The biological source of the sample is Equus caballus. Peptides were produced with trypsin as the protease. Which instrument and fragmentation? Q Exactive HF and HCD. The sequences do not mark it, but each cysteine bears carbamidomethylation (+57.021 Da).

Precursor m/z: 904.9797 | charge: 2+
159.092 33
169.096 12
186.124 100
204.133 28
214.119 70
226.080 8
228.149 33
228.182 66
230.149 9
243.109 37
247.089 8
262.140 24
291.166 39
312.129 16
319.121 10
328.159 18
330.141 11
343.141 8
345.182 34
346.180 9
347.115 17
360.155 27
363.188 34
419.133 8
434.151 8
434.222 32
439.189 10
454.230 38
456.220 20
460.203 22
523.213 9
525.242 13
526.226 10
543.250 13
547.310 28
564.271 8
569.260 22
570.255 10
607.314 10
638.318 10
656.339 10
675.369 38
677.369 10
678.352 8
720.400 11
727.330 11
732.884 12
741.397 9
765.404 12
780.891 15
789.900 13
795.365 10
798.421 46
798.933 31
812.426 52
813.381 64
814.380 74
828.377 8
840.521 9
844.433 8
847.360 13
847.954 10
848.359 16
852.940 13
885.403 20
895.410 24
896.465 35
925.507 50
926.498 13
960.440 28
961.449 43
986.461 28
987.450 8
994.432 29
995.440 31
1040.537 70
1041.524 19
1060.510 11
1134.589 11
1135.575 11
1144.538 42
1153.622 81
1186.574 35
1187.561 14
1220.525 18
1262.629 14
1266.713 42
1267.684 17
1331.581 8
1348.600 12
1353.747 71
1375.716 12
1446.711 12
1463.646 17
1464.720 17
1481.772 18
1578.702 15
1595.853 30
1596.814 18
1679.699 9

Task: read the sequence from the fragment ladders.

The neutral mass calculated from the precursor m/z 904.9797 and charge 2+ is 1807.945 Da.

We read the y series from the C-terminus, starting from water plus a proton (19.018):
y2 262.140: +243.122 = a gap that could be D + K, or R + S
y3 363.188: +101.048 = T
y4 434.222: +71.034 = A
y5 547.310: +113.088 = L/I
y6 675.369: +128.059 = Q
y7 812.426: +137.057 = H
y8 925.507: +113.081 = L/I
y9 1040.537: +115.030 = D
y10 1153.622: +113.085 = L/I
y11 1266.713: +113.091 = L/I
y12 1353.747: +87.034 = S
y14 1595.853: +242.106 = a gap that could be N + Q
MH+ minus the last y ion: 213.10 = a gap that could be N + V

b ions read from the N-terminal end; the starting point is a proton (1.007):
b2 214.119: +213.112 = a gap that could be G + R, or N + V
b3 328.159: +114.040 = N
b4 456.220: +128.061 = Q
b5 543.250: +87.030 = S
b6 656.339: +113.089 = L/I
b(n) 1134.589: +478.250 = residues not identified by this step
b(n) 1262.629: +128.040 = Q
b(n) 1375.716: +113.087 = L/I

The steps fix [213.112 Da]NQSLLDLHQLAT[243.122 Da], where a mass stands for residues that they leave open. Read L as L or I.

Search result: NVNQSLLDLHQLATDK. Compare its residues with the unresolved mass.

The gap of 213.112 is NV, calculated 213.111.
The gap of 243.122 is DK, calculated 243.122.
Calculated mass 1807.943 Da; observed 1807.945 Da.

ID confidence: confident
Fragment assignments:
a2+	186.12
b2+	214.12
int(NQ)	243.11
y2+	262.14
int(NQS-H2O)	312.13
b3+	328.16
int(NQS)	330.14
y3-H2O+	345.18
y3+	363.19
y4+	434.22
b4-NH3+	439.19
b4+	456.22
b5-H2O+	525.24
b5-NH3+	526.23
b5+	543.25
y5+	547.31
b6-H2O+	638.32
b6+	656.34
y6+	675.37
y12++	677.37
y13-NH3++	732.88
y13++	741.40
b14-H2O++	765.40
y14-NH3++	789.90
y14++	798.42
y7+	812.43
y15++	847.95
parent-NH3++	896.47
y8+	925.51
y9+	1040.54
b10+	1134.59
y10+	1153.62
b11+	1262.63
y11+	1266.71
y12+	1353.75
b12+	1375.72
y13+	1481.77
y14+	1595.85